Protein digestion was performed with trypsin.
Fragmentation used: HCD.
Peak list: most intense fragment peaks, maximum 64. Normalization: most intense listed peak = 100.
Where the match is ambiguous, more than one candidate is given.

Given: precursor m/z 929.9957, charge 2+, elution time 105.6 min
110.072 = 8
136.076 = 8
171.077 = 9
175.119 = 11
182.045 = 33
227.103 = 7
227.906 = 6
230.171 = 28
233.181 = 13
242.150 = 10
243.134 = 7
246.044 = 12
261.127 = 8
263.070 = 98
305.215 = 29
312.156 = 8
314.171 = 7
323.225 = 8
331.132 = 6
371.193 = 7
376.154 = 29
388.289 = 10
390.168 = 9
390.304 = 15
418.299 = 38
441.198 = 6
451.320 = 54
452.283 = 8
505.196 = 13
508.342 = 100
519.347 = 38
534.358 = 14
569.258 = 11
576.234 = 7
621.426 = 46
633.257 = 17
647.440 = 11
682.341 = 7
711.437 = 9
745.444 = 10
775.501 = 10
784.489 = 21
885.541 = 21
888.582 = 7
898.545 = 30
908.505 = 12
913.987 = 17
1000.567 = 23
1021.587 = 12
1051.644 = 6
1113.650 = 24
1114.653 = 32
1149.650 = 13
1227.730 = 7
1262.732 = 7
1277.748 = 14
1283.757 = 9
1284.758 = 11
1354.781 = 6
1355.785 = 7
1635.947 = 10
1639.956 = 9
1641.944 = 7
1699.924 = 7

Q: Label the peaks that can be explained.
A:
y1 +K[TMTpro] 451.320
y2 +G 508.342
y3 +L 621.426
y4 +Y 784.489
y5 +T 885.541
y6 +D 1000.567
y7 +L 1113.650
y9 +GI 1283.757
y10 +A 1354.781
b2 +DM[Oxidation] 263.070
b3 +L 376.154
b4 +E 505.196
b5 +A 576.234
b6 +G 633.257
b3-CH4SO 312.156
b4-CH4SO 441.198
b6-CH4SO 569.258
b7-CH4SO 682.341
int. AGI 242.150
int. LE 243.134
int. M[Oxidation]L 261.127
int. LEA 314.171
int. LEAG 371.193
int. M[Oxidation]LE 390.168
immonium Y 136.076
tag ion 305.215
y7 iso1 1114.653
y9 iso1 1284.758
y10 iso1 1355.785

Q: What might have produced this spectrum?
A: DM[Oxidation]LEAGILDTYLGK[TMTpro] (very strong, 99%)

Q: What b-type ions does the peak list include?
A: b2, b3, b4, b5 and b6.

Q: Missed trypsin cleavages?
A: Zero.